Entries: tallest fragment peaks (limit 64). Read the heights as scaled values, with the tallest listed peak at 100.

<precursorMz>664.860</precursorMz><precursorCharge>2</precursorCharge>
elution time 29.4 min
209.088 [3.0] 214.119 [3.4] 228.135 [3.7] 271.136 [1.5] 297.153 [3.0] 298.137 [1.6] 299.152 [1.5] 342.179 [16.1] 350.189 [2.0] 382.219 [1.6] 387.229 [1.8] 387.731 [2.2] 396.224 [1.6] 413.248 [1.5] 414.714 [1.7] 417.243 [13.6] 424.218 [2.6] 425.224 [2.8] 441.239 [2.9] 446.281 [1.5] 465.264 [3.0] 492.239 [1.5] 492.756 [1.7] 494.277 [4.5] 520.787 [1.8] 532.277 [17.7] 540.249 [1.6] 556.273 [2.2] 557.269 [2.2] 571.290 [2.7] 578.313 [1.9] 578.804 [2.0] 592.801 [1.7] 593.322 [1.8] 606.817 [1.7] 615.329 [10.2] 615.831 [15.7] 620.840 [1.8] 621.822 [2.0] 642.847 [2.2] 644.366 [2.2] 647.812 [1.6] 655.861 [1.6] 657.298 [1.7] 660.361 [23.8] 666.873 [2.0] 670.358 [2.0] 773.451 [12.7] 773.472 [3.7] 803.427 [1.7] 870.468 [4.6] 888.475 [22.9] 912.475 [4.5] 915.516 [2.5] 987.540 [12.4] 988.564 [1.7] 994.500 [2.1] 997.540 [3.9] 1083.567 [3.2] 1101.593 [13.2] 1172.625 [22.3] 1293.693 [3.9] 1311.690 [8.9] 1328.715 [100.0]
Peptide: VGANVDIKDLER
Confidence: high
Chemical formula: C56H97N17O20 | Calculated monoisotopic mass: 1327.7096 Da | Cleavages seen: 9 of 11 | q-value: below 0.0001 | Source protein: Transcription-repair-coupling factor (mfd, A0A0H3C9F5) | Residues: 135-146 | Protein's organism: Caulobacter vibrioides | Precursor neutral mass: 1327.705 Da
Labelled peaks: precursor (1328.72); y5 (660.36); y7 (888.48); y10 (1172.63); y4 (532.28); b4 (342.18); y3 (417.24); y9 (1101.59); y6 (773.45); y8 (987.54); y11(2+) (615.33); y7-H2O (870.47); y8(2+) (494.28); b9 (912.48); b3 (228.14); int. NV (214.12); y9-H2O (1083.57); b5 (441.24); b5-NH3 (424.22); b6 (556.27); y10-NH3(2+) (578.31); y6(2+) (387.23); y11-NH3(2+) (606.82); precursor-H2O(2+) (655.86); a5 (413.25)

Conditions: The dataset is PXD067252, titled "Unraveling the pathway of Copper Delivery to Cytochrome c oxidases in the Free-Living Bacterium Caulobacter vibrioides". Species sampled: Caulobacter vibrioides NA1000. Washed cell pellets lysed by pressure disruption with 0.01% SDS; FASP with DTT/iodoacetamide and overnight trypsin digestion; nanoElute C18 25 cm nano-LC coupled to timsTOF Pro, DDA-PASEF, Mascot search. Conditions of this sample: strain: NA1000; material: whole cells. Cleaved with trypsin. Data were collected on timsTOF Pro.